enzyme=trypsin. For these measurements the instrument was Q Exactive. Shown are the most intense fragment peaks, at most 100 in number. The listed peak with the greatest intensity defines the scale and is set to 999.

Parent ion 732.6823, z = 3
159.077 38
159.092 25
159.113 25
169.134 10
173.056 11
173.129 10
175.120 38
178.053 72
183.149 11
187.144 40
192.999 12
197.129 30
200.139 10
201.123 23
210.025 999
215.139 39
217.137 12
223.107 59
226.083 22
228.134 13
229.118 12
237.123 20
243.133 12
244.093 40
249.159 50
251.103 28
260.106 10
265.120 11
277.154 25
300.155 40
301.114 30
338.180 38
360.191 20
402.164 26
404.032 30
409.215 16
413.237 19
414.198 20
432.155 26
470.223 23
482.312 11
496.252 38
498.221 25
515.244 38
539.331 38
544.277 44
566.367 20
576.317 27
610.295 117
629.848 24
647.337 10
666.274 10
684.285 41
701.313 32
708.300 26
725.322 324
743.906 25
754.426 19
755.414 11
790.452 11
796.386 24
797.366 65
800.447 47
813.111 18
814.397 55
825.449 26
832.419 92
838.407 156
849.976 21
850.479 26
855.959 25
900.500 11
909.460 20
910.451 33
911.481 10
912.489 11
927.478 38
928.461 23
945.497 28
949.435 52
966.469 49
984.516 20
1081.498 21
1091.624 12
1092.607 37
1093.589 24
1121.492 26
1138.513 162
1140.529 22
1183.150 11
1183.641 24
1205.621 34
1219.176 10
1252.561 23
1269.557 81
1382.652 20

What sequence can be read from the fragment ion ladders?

The precursor m/z of 732.6823 at charge 3+ translates to a neutral mass of 2195.025 Da.

For the y series, read from the C-terminus and start from water plus a proton (19.018):
y1 175.120: +156.102 = R
y2 338.180: +163.060 = Y
y3 409.215: +71.035 = A
y4 496.252: +87.037 = S
y5 610.295: +114.043 = N
y6 725.322: +115.027 = D
y7 838.407: +113.085 = L/I
y8 966.469: +128.062 = Q
y9 1081.498: +115.029 = D
y10 1138.513: +57.015 = G
y11 1269.557: +131.044 = M
y12 1382.652: +113.095 = L/I
Going from the last y ion to the whole peptide (MH+): 813.38 = an unassigned stretch

b ions read from the N-terminal end; the starting point is a proton (1.007):
b2 159.077: +158.070 = a gap that fits A + S, or G + T (order open)
b4 402.164: +243.087 = a gap that fits D + Q, or E + N, or G + W (order open)
b5 515.244: +113.080 = L/I
b? 701.313: +186.069 = a gap that fits W, or A + D, or E + G (order open)
b? 814.397: +113.084 = L/I
b? 927.478: +113.081 = L/I

Putting the steps together: [gap 158.070][gap 243.087]L[gap 186.069]LLMGDQLDNSAYR. This is not a full sequence. I and L are not distinguished.

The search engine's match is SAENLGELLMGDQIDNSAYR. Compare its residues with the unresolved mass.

SA accounts for the 158.070 gap (calc. 158.069).
EN accounts for the 243.087 gap (calc. 243.086).
GE accounts for the 186.069 gap (calc. 186.064).
Peptide mass: 2195.016 Da (calculated).

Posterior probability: 99%
Peaks accounted for: 159.077 [b2]; 175.120 [y1]; 300.155 [internal LGE]; 301.114 [internal GDQ]; 338.180 [y2]; 402.164 [b4]; 409.215 [y3]; 413.237 [internal LGEL]; 414.198 [internal ENLG]; 432.155 [internal MGDQ]; 496.252 [y4]; 498.221 [b5-NH3]; 515.244 [b5]; 610.295 [y5]; 684.285 [b7-NH3]; 701.313 [b7]; 708.300 [y6-NH3]; 725.322 [y6]; 796.386 [b8-H2O]; 797.366 [b8-NH3]; 814.397 [b8]; 838.407 [y7]; 909.460 [b9-H2O]; 910.451 [b9-NH3]; 927.478 [b9]; 949.435 [y8-NH3]; 966.469 [y8]; 1081.498 [y9]; 1121.492 [y10-NH3]; 1138.513 [y10]; 1269.557 [y11]; 1382.652 [y12]